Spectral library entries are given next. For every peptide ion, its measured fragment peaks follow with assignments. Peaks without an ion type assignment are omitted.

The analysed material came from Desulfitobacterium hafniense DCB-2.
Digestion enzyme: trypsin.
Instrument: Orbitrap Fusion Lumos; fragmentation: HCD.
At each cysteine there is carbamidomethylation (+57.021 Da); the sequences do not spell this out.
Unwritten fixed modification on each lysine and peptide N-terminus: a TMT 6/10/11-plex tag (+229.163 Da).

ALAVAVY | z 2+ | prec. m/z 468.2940
• 754.51=2 (b6+)
• 726.51=1 (a6+)
• 655.44=54 (b5+)
• 627.44=5 (a5+)
• 584.40=98 (b4+)
• 556.40=11 (a4+)
• 485.33=100 (b3+)
• 457.34=7 (a3+)
• 414.29=31 (b2+)
• 386.30=6 (a2+)
• 301.21=18 (b1+)
• 281.15=3 (y2+)
• 273.21=6 (a1+)
• 230.17=11 (tag ion)
• 182.08=23 (y1+)
• 171.11=2 (int AV)
• 143.12=6 (int AV-CO)
• 136.08=24 (immonium Y)
Confidence in the match: near certain

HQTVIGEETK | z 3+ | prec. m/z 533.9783
• 905.52=30 (y6+)
• 865.51=6 (b6+)
• 808.49=10 (b5+)
• 792.43=100 (y5+)
• 774.42=12 (y5-H2O+)
• 735.41=16 (y4+)
• 717.40=6 (y4-H2O+)
• 695.41=48 (b4+)
• 677.40=12 (b4-H2O+)
• 667.41=14 (a4+)
• 606.37=46 (y3+)
• 596.34=67 (b3+)
• 588.36=12 (y3-H2O+)
• 578.33=27 (b3-H2O+)
• 568.34=8 (a3+)
• 495.29=30 (b2+)
• 477.33=69 (y2+)
• 376.28=56 (y1+)
• 367.23=46 (b1+)
• 348.21=10 (b4++)
• 339.24=7 (a1+)
• 339.20=17 (b4-H2O++)
• 298.67=83 (b3++)
• 289.67=90 (b3-H2O++)
• 248.15=36 (b2++)
• 239.17=5 (y2++)
• 230.17=43 (tag ion)
• 187.07=10 (int GE)
• 171.11=5 (int IG)
• 159.08=7 (int GE-CO)
• 110.07=68 (immonium H)
• 102.06=9 (immonium E)
• 101.07=7 (immonium Q)
Confidence in the match: near certain